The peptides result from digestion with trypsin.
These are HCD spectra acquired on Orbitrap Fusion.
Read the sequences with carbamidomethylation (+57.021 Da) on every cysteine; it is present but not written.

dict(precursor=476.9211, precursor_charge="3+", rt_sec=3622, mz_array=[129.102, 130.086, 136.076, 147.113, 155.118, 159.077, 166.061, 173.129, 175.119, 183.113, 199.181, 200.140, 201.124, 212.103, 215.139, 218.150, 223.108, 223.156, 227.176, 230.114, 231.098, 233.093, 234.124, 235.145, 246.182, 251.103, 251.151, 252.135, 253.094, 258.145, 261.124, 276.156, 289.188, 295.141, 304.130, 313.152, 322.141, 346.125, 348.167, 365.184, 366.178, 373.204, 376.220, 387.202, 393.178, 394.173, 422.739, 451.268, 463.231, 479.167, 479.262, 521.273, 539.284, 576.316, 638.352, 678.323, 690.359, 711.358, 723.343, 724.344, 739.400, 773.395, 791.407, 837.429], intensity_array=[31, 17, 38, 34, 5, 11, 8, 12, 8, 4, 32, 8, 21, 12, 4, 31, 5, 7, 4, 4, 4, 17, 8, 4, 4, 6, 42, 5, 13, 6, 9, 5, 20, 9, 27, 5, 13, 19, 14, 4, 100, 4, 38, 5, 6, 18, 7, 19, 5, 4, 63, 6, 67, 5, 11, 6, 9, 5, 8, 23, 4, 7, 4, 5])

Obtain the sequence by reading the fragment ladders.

Taking the precursor at m/z 476.9211 with its charge of 3+, we get a neutral mass of 1427.741 Da.

y fragments, read from the C-terminus, starting with one water and one proton (19.018):
y1 147.113: +128.095 = K
y2 218.150: +71.037 = A
y3 289.188: +71.038 = A
y4 376.220: +87.032 = S
y5 539.284: +163.064 = Y
y6 638.352: +99.068 = V
y7 739.400: +101.048 = T
From: last y ion; to: whole peptide (MH+); difference: 689.35 = an unread stretch

b series, N-terminal end first, starting from the mass of a proton (1.007):
b2 251.151: +250.144 = possibly H + L/I
b3 366.178: +115.027 = D
b4 479.262: +113.084 = L/I
b5 576.316: +97.054 = P
b6 690.359: +114.043 = N
b7 791.407: +101.048 = T

The steps fix <gap 250.144>DLPNTVYSAAK, where a mass stands for residues that they leave open. L is written for L/I.

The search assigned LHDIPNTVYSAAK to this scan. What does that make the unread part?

LH weighs 250.143, for the gap of 250.144.
Peptide mass: 1427.741 Da (calculated).

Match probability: 0.99
Labelled peaks:
366.178: b3
539.284: y5
479.262: b4
251.151: b2
136.076: imm. Y
376.220: y4
147.113: y1
129.102: y1-H2O
218.150: y2
304.130: internal-YSA-H2O
201.124: y2-NH3
289.188: y3
451.268: a4
233.093: internal-YS-H2O
130.086: y1-NH3
348.167: b3-H2O
253.094: internal-HD
322.141: internal-YSA
212.103: internal-PN
159.077: internal-SA
638.352: y6
690.359: b6
295.141: internal-PNT-H2O
200.140: y2-H2O
223.156: a2
773.395: b7-H2O
251.103: internal-YS
393.178: internal-YSAA
521.273: y5-H2O
313.152: internal-PNT
463.231: internal-HDIP
576.316: b5
387.202: b7-H2O^2+
223.108: internal-YS-CO
739.400: y7
791.407: b7
230.114: internal-SAA